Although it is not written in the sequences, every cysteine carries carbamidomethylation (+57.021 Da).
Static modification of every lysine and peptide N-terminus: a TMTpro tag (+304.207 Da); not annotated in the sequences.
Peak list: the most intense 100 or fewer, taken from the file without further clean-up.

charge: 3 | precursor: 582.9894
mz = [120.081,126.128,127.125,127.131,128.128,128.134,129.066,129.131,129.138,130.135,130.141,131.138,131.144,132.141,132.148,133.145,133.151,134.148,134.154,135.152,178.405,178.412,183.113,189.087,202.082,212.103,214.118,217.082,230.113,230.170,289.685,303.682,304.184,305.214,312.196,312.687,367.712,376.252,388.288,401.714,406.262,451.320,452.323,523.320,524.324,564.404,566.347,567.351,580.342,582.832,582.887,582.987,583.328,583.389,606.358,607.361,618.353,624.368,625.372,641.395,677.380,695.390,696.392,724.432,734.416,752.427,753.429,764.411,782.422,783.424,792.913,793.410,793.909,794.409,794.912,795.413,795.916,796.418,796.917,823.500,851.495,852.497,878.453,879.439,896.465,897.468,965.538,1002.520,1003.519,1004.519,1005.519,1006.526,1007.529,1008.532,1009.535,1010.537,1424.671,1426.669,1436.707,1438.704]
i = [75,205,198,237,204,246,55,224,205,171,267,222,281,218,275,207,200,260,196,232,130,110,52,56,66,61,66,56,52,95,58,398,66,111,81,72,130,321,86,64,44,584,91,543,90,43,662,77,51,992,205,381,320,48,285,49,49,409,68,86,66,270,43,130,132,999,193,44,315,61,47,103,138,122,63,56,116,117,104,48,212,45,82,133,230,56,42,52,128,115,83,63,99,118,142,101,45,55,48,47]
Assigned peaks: 120.08 (Imm-F), 126.13 (reporter), 127.13 (reporter), 127.13 (reporter), 128.13 (reporter), 128.13 (reporter), 129.13 (reporter), 129.14 (reporter), 130.14 (reporter), 130.14 (reporter), 131.14 (reporter), 131.14 (reporter), 132.14 (reporter), 132.15 (reporter), 133.15 (reporter), 133.15 (reporter), 134.15 (reporter), 134.15 (reporter), 135.15 (reporter), 189.09 (internal SE-CO), 202.08 (internal NS), 212.10 (internal TQ-H2O), 214.12 (internal VN), 217.08 (internal SE), 230.11 (internal TQ), 305.21 (cleaved tag), 376.25 (b1), 451.32 (y1), 452.32 (y1 M+1), 523.32 (b2), 524.32 (b2 M+1), 566.35 (y2), 567.35 (y2 M+1), 582.99 (prec(3+)), 606.36 (b3-H2O), 607.36 (b3-H2O M+1), 624.37 (b3), 625.37 (b3 M+1), 677.38 (y3-H2O), 695.39 (y3), 696.39 (y3 M+1), 724.43 (a4), 734.42 (b4-H2O), 752.43 (b4), 753.43 (b4 M+1), 764.41 (y4-H2O), 782.42 (y4), 783.42 (y4 M+1), 823.50 (a5), 851.50 (b5), 852.50 (b5 M+1), 878.45 (y5-H2O), 879.44 (y5-NH3), 896.47 (y5), 897.47 (y5 M+1), 965.54 (b6)
Match: AFTQVNSEDK (prob. 99%)
Theoretical neutral mass: 1745.9445 Da
Explained intensity: 68%
Bonds covered: 9 of 9
Protein match: Large ribosomal subunit protein eL8 (RPL7A, P62424)
Residues: 203-212
Taxon: Homo sapiens
Measured neutral mass: 1745.946 Da
Cleavage: one end was not made by the enzyme
Order taken from the database: none

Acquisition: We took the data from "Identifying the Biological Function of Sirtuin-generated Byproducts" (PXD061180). This one is from Homo sapiens. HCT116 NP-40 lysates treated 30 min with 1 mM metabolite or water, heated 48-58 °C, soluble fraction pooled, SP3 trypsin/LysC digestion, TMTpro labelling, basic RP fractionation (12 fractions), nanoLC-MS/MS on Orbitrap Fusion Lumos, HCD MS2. The sample: strain: HCT116; material: cell lysate; extract: soluble fraction after 48-58 °C heat gradient; multiplexed treatments: water control, O-acetyl-ADP-ribose, ADP-ribose, nicotinamide, NAD, AMP (1 mM each). Proteolysis: trypsin. Instrument: Orbitrap Fusion Lumos; fragmentation: HCD.